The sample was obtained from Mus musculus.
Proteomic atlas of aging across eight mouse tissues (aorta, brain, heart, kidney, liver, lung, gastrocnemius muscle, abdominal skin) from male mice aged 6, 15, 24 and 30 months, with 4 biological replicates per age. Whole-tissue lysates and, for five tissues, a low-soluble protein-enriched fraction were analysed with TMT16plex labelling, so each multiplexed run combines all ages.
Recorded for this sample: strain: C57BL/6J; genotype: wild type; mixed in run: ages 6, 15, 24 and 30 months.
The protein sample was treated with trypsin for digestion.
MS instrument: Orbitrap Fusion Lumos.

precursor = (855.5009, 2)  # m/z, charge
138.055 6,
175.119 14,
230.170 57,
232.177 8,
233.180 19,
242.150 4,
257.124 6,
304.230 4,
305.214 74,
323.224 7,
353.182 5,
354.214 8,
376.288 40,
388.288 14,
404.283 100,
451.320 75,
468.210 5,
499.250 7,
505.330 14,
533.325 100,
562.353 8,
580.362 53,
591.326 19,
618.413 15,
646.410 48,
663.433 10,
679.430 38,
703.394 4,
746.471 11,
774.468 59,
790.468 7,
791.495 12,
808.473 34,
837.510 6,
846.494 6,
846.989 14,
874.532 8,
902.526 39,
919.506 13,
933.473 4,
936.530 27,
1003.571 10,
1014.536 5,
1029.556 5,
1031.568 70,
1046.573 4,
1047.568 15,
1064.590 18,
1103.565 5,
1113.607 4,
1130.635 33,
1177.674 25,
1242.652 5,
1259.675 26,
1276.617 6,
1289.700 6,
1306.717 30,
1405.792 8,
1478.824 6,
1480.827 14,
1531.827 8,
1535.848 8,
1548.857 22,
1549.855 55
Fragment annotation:
451.320	y(1)
580.362	y(2)
679.430	y(3)
808.473	y(4)
936.530	y(5)
1064.590	y(6)
1177.674	y(7)
1306.717	y(8)
404.283	b(1)
533.325	b(2)
646.410	b(3)
774.468	b(4)
902.526	b(5)
1031.568	b(6)
1130.635	b(7)
1259.675	b(8)
562.353	y(2)-18
790.468	y(4)-18
919.506	y(5)-17
1046.573	y(6)-18
1047.568	y(6)-17
1289.700	y(8)-17
1014.536	b(6)-17
1113.607	b(7)-17
1242.652	b(8)-17
376.288	a(1)
505.330	a(2)
618.413	a(3)
746.471	a(4)
874.532	a(5)
1003.571	a(6)
846.494	parent-18^2
846.989	parent-17^2
242.150	internal-LQ
257.124	internal-QQ
499.250	internal-ELQQ
305.214	intact tag
Best match: [TMTpro]-VELQQEVEK[TMTpro]
Assignment confidence: 99%
Modifications: a TMTpro tag on the N-terminus and a TMTpro tag on K9 | Matched intensity: 76% | Backbone bonds with an ion: 8 of 8 | Source protein: Transcription factor MafK (Mafk, Q61827) | Taxon: Mus musculus | Residues whose order the peaks leave open: none